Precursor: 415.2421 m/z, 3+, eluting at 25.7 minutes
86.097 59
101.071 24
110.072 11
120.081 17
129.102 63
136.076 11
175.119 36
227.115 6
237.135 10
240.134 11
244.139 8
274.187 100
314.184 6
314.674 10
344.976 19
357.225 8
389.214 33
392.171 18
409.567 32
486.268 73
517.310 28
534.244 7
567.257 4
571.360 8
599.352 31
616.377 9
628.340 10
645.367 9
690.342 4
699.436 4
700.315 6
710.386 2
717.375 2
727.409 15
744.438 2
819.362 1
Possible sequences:
#1 SRLELQKDVR | near certain
Modifications: none; Formula: C52H94N18O17; Precursor mass error: +0.0 ppm; Matched intensity: 71%; Backbone bonds with an ion: 8 of 9; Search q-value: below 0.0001; Protein match: Structural maintenance of chromosomes protein 3 (Smc3, Q9CW03); Protein positions: 674-683; Measured neutral mass: 1242.704 Da; Residues the ladder does not order: S1-R2
Ions assigned: y(1) = 175.119, y(2) = 274.187, y(3) = 389.214, y(4) = 517.310, y(5) = 645.367, b(2) = 244.139, b(3) = 357.225, b(4) = 486.268, b(5) = 599.352, b(6) = 727.409, y(5)-NH3 = 628.340, y(5)-H2O++ = 314.184, y(5)-NH3++ = 314.674, b(2)-NH3 = 227.115, b(6)-NH3 = 710.386, a(5) = 571.360, prec-NH3+++ = 409.567, Imm-L/I = 86.097, Imm-Q = 101.071

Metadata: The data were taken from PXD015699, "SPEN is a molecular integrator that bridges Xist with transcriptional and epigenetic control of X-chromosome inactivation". The sample was obtained from Mus musculus. Sample conditions: material: nuclear extract; extract: GFP-trap immunoprecipitate. Protease: trypsin. Instrument = Q Exactive HF-X; fragmentation = HCD.